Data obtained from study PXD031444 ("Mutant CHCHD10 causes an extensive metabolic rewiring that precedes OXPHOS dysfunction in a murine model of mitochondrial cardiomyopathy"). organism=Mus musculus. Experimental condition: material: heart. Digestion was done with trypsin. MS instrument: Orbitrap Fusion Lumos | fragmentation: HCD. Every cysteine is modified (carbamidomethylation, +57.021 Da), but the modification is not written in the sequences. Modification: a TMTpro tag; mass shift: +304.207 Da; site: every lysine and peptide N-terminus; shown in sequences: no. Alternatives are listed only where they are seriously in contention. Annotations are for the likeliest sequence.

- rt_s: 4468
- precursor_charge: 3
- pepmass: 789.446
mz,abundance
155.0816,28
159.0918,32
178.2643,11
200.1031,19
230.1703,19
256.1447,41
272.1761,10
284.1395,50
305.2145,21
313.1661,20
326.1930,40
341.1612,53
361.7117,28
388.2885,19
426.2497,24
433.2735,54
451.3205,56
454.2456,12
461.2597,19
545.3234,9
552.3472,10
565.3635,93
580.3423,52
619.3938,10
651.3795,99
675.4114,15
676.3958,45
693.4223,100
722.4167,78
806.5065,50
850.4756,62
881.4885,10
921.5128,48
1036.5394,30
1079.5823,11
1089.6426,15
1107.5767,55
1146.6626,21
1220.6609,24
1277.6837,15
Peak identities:
y1 +K 451.32
y2 +N 565.36
y3 +Q 693.42
y4 +I 806.51
y6 +PW 1089.64
y6^2+ 545.32
y7 +G 1146.66
b1 +Q 433.27
b2 +F 580.34
b3 +A 651.38
b4 +A 722.42
b5 +Q 850.48
b6 +A 921.51
b7 +N(deam) 1036.54
b8 +A 1107.58
b9 +I 1220.66
b10 +G 1277.68
y3-18 675.41
y3-17 676.40
a2 552.35
a8 1079.58
int GP 155.08
int AQ 200.10
int PW-28 256.14
int PW 284.14
int GPW 341.16
int IGPW 454.25
imm W 159.09
tag ion 305.21
Best candidate: QFAAQAN(deam)AIGPWIQNK
Reliability: very strong, 99%
Molecular formula: C96[13C]14H170N24[15N]4O29
Calculated mass: 2365.3040 Da
Bond coverage: 14 of 15
From protein: Alpha-actinin-2 (Actn2, Q9JI91)
Location: 641-656
Organism: Mus musculus
Observed mass: 2365.316 Da